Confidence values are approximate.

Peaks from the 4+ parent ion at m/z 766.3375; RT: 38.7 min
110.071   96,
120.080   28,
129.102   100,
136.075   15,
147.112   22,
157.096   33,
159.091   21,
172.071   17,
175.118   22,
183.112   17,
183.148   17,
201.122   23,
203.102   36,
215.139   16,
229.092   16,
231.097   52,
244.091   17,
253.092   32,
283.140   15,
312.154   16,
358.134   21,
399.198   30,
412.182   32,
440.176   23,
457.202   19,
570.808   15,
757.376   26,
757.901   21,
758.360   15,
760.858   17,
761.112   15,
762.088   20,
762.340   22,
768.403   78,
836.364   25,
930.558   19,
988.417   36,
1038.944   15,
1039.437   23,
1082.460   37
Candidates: {"VGGNEVTELSTGSSGHDSSLFEDKN(deam)DHDK": "favoured"}
Measured neutral mass: 3061.321 Da
Annotated peaks: 110.071 Imm-H, 120.080 Imm-F, 129.102 a_2, 147.112 y_1, 157.096 b_2, 172.071 internal-GN, 183.112 internal-VT-H2O, 201.122 internal-VT, 203.102 internal-TE-CO, 229.092 internal-GGN, 231.097 internal-TE, 244.091 internal-NE, 253.092 internal-HD, 358.134 internal-GGNE, 399.198 y_3, 440.176 b_5-NH3, 457.202 b_5, 762.088 precursor-NH3 4+, 762.340 precursor-NH3 4+ isotope, 836.364 y_23 3+, 988.417 y_18 2+, 1038.944 y_19 2+, 1039.437 y_19 2+ isotope, 1082.460 y_20 2+

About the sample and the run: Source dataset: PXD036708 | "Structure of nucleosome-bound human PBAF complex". Organism: Homo sapiens. Cleavage enzyme: trypsin. Data were collected with HCD fragmentation on Q Exactive.